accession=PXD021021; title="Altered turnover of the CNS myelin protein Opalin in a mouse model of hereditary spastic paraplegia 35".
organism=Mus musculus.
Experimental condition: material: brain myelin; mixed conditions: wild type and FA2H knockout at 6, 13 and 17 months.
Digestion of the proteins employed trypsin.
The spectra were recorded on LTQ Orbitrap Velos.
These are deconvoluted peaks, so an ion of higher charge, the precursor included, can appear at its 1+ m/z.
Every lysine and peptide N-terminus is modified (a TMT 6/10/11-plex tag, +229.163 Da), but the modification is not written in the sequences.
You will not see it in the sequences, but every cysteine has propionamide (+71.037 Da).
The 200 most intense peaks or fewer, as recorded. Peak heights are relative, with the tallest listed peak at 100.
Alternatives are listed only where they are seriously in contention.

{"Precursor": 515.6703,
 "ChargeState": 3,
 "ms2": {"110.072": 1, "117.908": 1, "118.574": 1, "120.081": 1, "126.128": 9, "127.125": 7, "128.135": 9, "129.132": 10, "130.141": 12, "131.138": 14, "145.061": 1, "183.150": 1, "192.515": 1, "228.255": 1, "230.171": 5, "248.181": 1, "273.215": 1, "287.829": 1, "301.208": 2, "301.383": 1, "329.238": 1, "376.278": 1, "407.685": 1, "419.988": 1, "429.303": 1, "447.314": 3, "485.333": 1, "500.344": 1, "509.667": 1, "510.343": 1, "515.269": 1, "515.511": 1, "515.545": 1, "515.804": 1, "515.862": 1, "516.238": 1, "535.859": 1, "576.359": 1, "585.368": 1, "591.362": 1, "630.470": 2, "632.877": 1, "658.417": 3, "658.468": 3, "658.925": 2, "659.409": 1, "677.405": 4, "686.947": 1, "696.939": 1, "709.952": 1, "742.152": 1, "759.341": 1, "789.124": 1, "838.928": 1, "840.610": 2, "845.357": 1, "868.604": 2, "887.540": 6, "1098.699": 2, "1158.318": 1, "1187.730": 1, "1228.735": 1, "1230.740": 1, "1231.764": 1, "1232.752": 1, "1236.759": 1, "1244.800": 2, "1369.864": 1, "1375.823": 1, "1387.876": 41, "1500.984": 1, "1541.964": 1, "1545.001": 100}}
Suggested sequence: TKAPLEAK
Confidence: fairly high, 90%
Elemental formula: C62[13C]12H128N13[15N]3O18 | Theoretical neutral mass: 1543.9906 Da | Precursor mass error: -1.0 ppm | Backbone bonds with an ion: 3 of 7 | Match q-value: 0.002 | Species: Mus musculus
Fragment annotation: 126.128 (tag reporter) | 127.125 (tag reporter) | 128.135 (tag reporter) | 129.132 (tag reporter) | 130.141 (tag reporter) | 131.138 (tag reporter) | 230.171 (tag ion) | 376.278 (y1) | 429.303 (y2-18) | 447.314 (y2) | 485.333 (b5^2+) | 509.667 (precursor-18^3+) | 576.359 (y3) | 585.368 (b7^2+) | 1098.699 (b6) | 1545.001 (precursor)